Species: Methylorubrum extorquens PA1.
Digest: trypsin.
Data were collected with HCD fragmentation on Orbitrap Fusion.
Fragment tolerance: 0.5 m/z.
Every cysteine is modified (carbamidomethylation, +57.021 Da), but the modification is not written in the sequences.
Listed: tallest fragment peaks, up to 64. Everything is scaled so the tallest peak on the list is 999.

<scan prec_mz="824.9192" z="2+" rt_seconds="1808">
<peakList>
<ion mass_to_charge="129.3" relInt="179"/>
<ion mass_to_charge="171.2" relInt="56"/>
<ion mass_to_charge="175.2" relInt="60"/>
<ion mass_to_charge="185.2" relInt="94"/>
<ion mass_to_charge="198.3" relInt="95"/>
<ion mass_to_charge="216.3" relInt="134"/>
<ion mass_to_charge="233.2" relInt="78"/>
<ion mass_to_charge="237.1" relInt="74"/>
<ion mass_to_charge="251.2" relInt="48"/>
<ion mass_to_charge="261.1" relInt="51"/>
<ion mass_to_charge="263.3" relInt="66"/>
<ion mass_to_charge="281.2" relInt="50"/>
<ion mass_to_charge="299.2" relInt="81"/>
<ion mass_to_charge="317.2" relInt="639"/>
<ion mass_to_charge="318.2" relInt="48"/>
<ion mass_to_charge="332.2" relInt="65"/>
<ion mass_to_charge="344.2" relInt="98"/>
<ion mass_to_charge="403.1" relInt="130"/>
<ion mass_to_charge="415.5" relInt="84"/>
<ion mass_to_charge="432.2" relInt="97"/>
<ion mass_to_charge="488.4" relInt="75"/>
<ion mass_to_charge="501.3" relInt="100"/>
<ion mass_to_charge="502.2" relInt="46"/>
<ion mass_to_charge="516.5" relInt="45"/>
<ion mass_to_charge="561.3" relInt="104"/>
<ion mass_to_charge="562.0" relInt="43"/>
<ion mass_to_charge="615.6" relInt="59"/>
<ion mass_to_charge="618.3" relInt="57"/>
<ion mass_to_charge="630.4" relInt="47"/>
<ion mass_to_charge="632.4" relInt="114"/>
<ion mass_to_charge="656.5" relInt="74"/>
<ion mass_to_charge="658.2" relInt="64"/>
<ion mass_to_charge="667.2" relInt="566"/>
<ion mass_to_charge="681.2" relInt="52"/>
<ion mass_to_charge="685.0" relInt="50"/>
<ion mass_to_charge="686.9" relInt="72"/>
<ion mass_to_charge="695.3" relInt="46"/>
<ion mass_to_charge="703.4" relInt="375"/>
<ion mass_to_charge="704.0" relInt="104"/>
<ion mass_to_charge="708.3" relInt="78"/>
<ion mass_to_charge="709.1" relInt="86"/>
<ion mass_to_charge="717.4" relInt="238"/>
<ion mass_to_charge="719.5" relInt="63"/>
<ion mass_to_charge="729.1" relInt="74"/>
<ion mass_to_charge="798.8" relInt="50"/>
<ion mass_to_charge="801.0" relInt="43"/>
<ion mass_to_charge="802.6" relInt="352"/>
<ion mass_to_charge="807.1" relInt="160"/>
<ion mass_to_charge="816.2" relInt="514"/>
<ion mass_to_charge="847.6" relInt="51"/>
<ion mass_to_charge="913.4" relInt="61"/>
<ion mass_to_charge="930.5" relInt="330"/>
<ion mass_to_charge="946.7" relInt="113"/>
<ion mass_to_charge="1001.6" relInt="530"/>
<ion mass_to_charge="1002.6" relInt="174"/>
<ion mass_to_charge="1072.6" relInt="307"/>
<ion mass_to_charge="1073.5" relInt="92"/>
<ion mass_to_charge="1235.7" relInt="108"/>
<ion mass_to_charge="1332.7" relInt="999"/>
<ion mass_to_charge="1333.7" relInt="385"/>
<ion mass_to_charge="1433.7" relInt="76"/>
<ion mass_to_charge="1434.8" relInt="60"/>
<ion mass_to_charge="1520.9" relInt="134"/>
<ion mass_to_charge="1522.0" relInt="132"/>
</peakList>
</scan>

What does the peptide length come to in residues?
Residue count: 16.

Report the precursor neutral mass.
1647.824 Da = 2 × (m/z − 1.00728).

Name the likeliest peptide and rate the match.
KSTPYAAQVAAEDAAR
Estimated probability: 0.99

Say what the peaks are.
175.2 is y1, 432.2 is y4, 561.3 is y5, 632.4 is y6, 703.4 is y7, 802.6 is y8, 930.5 is y9, 1001.6 is y10, 501.3 is y10++, 1072.6 is y11, 1235.7 is y12, 618.3 is y12++, 1332.7 is y13, 1433.7 is y14, 717.4 is y14++, 1520.9 is y15, 216.3 is b2, 719.5 is b7, 847.6 is b8, 946.7 is b9, 913.4 is y9-NH3, 198.3 is b2-H2O, 630.4 is b6-H2O, 299.2 is b3-H2O or y3-H2O, 317.2 is b3 or y3, 667.2 is y13++ or b13++, 816.2 is precursor-H2O++, 1002.6 is y10 M+1, 1073.5 is y11 M+1, 1333.7 is y13 M+1, 1434.8 is y14 M+1, 1522.0 is y15 M+1

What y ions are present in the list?
y1, y4, y5, y6, y7, y8, y9, y10, y11, y12, y13, y14 and y15.